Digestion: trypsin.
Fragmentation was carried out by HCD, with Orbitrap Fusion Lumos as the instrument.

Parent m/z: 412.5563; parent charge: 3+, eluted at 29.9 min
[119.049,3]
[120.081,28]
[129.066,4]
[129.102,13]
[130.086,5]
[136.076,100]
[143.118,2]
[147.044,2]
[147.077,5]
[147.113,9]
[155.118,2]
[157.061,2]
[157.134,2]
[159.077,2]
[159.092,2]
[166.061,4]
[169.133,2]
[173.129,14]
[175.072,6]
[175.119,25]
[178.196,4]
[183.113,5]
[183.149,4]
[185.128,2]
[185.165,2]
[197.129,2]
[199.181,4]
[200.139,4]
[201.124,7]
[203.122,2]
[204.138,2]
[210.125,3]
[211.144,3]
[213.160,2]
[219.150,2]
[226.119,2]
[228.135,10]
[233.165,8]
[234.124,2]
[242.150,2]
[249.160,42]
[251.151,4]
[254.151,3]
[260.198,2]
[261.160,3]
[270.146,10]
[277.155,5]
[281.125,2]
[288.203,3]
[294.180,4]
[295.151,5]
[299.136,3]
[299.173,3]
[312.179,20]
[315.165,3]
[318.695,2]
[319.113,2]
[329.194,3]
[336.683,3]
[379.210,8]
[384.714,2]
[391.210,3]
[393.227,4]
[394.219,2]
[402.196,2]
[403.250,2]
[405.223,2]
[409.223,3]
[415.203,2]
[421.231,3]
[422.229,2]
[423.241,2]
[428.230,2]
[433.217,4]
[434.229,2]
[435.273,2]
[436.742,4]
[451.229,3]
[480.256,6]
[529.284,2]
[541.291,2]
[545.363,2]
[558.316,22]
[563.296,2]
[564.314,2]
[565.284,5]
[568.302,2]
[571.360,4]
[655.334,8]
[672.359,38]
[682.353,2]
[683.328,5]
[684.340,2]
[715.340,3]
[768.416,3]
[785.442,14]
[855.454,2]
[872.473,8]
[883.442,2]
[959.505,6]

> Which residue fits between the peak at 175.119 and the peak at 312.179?
Taking the difference yields 137.060, in agreement with histidine (H), residue mass 137.059.

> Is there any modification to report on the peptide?
Modifications to report: none.

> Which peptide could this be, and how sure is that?
YLSSLNFVHR (almost certain, 99%)

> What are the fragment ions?
imm(F) 120.081, imm(Y) 136.076, int SS-CO 147.077, int SS-H2O 157.061, int LS-CO 173.129, int SS 175.072, y1 175.119, int LS-H2O 183.113, int LN-CO 200.139, int LS 201.124, int LN 228.135, a2 249.160, b2 277.155, y2-NH3 295.151, y2 312.179, int SLN 315.165, y5²⁺ 336.683, y6-NH3²⁺ 384.714, y6²⁺ 393.227, y3-NH3 394.219, int SSLN 402.196, y7-NH3²⁺ 428.230, y7²⁺ 436.742, y8²⁺ 480.256, y4-NH3 541.291, y4 558.316, y5-NH3 655.334, y5 672.359, y6-NH3 768.416, y6 785.442, y7-NH3 855.454, y7 872.473, y8 959.505

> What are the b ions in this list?
b2.